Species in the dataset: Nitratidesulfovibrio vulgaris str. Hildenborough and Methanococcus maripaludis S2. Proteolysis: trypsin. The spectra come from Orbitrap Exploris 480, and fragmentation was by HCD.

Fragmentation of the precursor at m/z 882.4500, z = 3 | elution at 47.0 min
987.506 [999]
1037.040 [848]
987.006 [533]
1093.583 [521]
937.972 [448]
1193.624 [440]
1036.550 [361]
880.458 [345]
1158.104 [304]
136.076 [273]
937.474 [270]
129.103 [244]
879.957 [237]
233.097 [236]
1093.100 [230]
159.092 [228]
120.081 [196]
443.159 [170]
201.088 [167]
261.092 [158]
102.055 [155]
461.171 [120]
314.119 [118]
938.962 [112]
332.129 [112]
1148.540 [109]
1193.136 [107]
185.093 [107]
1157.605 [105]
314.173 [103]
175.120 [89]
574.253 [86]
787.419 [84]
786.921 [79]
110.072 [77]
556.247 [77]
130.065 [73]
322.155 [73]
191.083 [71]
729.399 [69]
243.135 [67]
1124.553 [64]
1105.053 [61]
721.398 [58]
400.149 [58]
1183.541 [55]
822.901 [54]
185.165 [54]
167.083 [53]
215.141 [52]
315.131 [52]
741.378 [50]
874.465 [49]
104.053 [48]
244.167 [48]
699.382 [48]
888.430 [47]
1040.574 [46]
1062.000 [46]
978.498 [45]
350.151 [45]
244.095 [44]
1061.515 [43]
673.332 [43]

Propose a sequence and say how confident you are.
EMAELVVDWMTEVRKENPELAR
How sure: high
Competing matches: none

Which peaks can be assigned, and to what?
a1 at 102.06, immonium M at 104.05, immonium W at 159.09, y1 at 175.12, a2 at 233.10, b2 at 261.09, b3-H2O at 314.12, int(AEL) at 314.17, b3 at 332.13, b4-H2O at 443.16, b4 at 461.17, b5-H2O at 556.25, b5 at 574.25, b6 at 673.33, y6 at 699.38, y12²⁺ at 721.40, y13²⁺ at 786.92, y13²⁺ 13C at 787.42, y14²⁺ at 879.96, y14²⁺ 13C at 880.46, y15²⁺ at 937.47, y15²⁺ 13C at 937.97, y16-NH3²⁺ at 978.50, y16²⁺ at 987.01, y16²⁺ 13C at 987.51, y17²⁺ at 1036.55, y18²⁺ at 1093.10, y19²⁺ at 1157.61, y20²⁺ at 1193.14